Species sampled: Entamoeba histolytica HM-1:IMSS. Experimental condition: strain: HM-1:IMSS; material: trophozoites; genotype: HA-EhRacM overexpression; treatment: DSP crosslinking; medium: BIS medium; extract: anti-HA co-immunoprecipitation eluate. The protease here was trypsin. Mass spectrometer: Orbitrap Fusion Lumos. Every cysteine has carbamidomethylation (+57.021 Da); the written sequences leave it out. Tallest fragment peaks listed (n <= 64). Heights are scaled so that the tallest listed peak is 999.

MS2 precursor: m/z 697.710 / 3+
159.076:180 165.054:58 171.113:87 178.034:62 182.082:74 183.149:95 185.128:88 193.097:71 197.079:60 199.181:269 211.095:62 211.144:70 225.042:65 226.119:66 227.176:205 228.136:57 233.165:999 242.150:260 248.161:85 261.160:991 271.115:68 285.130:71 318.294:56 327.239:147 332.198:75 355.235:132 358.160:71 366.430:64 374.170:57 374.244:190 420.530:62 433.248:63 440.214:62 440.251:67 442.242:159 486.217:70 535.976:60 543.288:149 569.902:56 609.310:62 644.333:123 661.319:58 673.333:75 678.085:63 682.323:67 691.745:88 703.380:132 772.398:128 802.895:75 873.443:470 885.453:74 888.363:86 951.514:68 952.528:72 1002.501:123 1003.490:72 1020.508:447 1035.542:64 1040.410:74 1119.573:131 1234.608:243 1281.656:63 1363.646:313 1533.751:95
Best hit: FLILAGIEDVFTQTTGHTK (prob. 99%)
Modified residues: none | Calculated mass: 2090.1048 Da | Explained intensity: 70% | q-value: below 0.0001 | Source protein: Small ribosomal subunit protein uS5 (EHI_020280, C4M7U0) | Protein positions: 189-207
Peak identities: internal TG 159.08, internal GI 171.11, internal LA 185.13, internal LI-CO 199.18, internal LI 227.18, a2 233.17, internal LAG 242.15, y2 248.16, b2 261.16, internal ILAG 355.24, internal IED 358.16, b3 374.24, y4 442.24, y5 543.29, y6 644.33, y12²⁺ 682.32, y7 772.40, y15²⁺ 802.90, y8 873.44, y9-H2O 1002.50, y9-NH3 1003.49, y9 1020.51, y10 1119.57, y11 1234.61, y12 1363.65, y14 1533.75